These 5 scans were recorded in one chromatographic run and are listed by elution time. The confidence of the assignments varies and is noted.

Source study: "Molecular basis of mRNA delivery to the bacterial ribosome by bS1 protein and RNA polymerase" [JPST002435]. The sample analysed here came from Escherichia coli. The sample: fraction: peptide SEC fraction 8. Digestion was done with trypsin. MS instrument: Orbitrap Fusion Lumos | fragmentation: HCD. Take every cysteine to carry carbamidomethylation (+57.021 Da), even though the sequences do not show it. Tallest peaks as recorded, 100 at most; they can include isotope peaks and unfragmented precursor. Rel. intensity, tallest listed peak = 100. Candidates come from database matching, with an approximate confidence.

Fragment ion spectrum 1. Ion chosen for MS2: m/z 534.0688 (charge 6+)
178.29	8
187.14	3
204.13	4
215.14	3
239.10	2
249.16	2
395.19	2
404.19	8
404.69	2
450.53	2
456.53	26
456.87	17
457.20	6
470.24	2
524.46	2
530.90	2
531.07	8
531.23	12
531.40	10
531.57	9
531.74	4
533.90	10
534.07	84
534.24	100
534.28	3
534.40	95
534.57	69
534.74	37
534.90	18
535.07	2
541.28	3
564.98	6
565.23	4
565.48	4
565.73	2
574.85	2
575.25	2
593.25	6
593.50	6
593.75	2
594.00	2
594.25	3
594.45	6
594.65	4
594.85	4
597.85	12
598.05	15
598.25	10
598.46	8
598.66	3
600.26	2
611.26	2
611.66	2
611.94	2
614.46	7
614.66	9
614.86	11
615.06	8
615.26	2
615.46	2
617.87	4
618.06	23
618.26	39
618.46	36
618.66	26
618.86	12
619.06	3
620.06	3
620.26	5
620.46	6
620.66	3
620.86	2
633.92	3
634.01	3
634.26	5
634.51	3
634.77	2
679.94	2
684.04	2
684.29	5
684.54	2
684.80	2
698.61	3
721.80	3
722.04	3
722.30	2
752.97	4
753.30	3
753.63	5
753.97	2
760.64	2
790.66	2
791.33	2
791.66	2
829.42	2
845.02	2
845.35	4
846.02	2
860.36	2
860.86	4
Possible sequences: not identified

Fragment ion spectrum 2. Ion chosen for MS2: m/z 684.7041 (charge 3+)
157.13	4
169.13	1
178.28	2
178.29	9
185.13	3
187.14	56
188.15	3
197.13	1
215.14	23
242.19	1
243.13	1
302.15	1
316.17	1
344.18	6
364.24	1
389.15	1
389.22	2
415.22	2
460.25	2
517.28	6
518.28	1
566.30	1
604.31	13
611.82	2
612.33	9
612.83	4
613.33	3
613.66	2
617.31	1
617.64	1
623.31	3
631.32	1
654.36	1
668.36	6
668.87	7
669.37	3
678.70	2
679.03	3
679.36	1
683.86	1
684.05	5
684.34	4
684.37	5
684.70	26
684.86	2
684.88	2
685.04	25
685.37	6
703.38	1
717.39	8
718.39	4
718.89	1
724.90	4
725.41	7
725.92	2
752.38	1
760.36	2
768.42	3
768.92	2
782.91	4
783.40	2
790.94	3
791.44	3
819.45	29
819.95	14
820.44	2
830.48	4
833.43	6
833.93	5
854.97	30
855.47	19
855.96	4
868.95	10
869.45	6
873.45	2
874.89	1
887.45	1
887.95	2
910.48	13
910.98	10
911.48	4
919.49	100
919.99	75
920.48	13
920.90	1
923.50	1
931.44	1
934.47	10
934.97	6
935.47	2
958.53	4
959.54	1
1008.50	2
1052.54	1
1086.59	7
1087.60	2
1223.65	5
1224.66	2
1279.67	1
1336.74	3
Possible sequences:
- TIEAGMILHQQLLSGAAE[+14.0157]R, 0.85
Explained intensity: 79% | Cleavages seen: 15 of 18
Fragment ions:
mz,ion
187.14,a2
188.15,a2 isotope
197.13,b2-H2O
215.14,b2
243.13,int IE
302.15,int GMI
344.18,b3
364.24,int ILH
389.15,int EAGM
389.22,y3
415.22,b4
460.25,y4
517.28,y5
518.28,y5 isotope
604.31,y6
611.82,b11++
612.33,y11++
612.83,y11++ isotope
613.33,y17+++
613.66,y17+++ isotope
668.36,b12++
668.87,y12++
669.37,y12++ isotope
678.70,parent-H2O+++
679.03,parent-NH3+++
679.36,parent-NH3+++ isotope
684.70,parent+++
685.04,parent+++ isotope
717.39,y7
724.90,b13++
725.41,y13++
725.92,y13++ isotope
768.42,b14++
768.92,b14++ isotope
790.94,y14++
791.44,y14++ isotope
819.45,y15++
819.95,y15++ isotope
830.48,y8
854.97,y16++
855.47,y16++ isotope
910.48,y17-H2O++
910.98,y17-H2O++ isotope
911.48,y17-H2O++ 2nd isotope
919.49,y17++
919.99,y17++ isotope
958.53,y9
959.54,y9 isotope
1086.59,y10
1087.60,y10 isotope
1223.65,y11
1224.66,y11 isotope
1336.74,y12

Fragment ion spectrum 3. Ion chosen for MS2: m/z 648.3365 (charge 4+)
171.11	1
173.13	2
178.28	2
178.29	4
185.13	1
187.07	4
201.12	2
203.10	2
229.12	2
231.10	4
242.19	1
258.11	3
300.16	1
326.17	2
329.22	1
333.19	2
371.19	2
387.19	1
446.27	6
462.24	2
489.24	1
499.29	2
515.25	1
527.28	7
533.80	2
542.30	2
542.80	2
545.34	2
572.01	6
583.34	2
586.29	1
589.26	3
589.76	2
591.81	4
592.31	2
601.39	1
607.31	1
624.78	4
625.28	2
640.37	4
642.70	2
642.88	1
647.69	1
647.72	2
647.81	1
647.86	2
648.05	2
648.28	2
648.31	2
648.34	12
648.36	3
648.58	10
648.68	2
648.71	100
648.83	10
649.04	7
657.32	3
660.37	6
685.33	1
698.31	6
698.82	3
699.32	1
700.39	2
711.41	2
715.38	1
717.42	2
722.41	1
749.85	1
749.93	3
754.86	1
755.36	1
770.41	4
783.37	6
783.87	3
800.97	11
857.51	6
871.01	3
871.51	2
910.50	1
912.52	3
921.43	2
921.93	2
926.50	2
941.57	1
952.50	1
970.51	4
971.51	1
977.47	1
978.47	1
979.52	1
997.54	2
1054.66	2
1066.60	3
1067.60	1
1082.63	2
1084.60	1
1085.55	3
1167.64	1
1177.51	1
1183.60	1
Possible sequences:
- IKDLVASGQLGIFAN[+0.9840]GYWGHPAM[+15.9949]K, 0.70
Fragment ions:
mz,ion
242.19,b2
300.16,y5++
329.22,a3
462.24,y4
589.26,y10++
589.76,y10++ isotope
624.78,y11++
625.28,y11++ isotope
648.34,parent++++
648.58,parent++++ isotope
648.83,parent++++ 2nd isotope
698.31,y12++
698.82,y12++ isotope
699.32,y12++ 2nd isotope
754.86,y13++
755.36,y13++ isotope
783.37,y14++
783.87,y14++ isotope
912.52,b9
1082.63,b11
1177.51,y10

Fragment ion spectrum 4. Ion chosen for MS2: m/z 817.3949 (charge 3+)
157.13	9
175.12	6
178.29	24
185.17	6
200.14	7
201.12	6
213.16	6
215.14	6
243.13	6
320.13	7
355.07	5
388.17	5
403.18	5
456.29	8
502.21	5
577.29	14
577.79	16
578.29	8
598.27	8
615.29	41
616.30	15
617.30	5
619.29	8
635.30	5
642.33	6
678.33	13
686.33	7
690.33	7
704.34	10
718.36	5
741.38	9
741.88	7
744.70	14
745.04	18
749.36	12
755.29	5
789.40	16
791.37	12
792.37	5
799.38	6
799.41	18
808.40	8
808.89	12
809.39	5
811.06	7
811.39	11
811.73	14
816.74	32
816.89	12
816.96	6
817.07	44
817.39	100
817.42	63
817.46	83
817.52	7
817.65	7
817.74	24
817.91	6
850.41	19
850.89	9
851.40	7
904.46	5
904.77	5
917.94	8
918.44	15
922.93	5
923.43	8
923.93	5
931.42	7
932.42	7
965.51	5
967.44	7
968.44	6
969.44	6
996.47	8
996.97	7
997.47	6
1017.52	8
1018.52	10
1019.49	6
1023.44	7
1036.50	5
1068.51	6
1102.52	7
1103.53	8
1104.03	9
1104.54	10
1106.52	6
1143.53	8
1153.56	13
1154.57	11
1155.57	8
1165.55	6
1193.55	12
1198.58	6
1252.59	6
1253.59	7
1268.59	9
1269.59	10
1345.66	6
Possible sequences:
- AMYQNM[+15.9949]LVVIDPNQDDQPALR selected as M+3, 0.65
- AM[+15.9949]YQNMLVVIDPNQDDQPALR selected as M+3, 0.25
These differ only in where the modification sits.
Fragment ions (top candidate):
mz,ion
175.12,y1
456.29,y4
577.29,y10++
577.79,y10++ isotope
578.29,y10++ 2nd isotope
755.29,b6
967.44,b8
968.44,b8 isotope
969.44,b8 2nd isotope
1153.56,y10
1154.57,y10 isotope
1155.57,y10 2nd isotope
1268.59,y11
1269.59,y11 isotope

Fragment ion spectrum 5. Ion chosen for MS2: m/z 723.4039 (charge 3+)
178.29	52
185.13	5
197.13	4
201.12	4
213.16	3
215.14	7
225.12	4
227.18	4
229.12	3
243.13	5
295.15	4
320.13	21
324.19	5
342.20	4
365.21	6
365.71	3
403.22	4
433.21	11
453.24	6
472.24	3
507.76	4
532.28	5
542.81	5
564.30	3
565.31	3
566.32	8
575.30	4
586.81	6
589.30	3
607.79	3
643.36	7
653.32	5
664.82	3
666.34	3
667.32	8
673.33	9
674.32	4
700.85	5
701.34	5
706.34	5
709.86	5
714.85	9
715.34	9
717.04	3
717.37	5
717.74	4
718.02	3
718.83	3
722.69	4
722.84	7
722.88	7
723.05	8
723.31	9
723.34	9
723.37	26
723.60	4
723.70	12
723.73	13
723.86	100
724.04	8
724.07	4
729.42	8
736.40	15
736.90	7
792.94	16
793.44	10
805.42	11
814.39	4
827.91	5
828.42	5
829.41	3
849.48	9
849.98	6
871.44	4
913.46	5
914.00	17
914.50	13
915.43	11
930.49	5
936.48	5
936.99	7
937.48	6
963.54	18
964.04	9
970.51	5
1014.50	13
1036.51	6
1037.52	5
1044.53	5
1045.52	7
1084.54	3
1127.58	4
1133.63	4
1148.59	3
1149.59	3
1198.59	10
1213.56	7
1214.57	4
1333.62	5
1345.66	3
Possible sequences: not identified